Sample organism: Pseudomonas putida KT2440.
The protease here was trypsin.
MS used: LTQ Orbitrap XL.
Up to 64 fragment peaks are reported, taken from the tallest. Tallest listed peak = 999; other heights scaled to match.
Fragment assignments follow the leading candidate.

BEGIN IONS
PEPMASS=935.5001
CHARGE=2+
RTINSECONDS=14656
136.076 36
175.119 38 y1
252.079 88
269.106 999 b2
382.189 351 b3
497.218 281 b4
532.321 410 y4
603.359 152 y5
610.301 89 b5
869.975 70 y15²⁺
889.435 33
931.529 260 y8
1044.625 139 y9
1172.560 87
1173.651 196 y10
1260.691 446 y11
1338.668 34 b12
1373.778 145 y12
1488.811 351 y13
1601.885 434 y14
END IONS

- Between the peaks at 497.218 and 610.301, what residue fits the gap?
  The distance between the peaks is 113.083, which fits the residue mass of leucine or isoleucine (L/I), 113.084.

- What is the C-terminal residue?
  Arginine (R).

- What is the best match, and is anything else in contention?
  MHLDLSELSQLAPIFR
Conf.: 99%
Lower-ranked matches: none found

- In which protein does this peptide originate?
  Chromosome partitioning protein (PP_0694, Q88Q04), residues 1 to 16.

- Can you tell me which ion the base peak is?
  The m/z 269.106 peak is b2, meaning the first 2 residues (MH), charge 1+.

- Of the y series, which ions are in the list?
  y1, y4, y5, y8, y9, y10, y11, y12, y13, y14 and y15.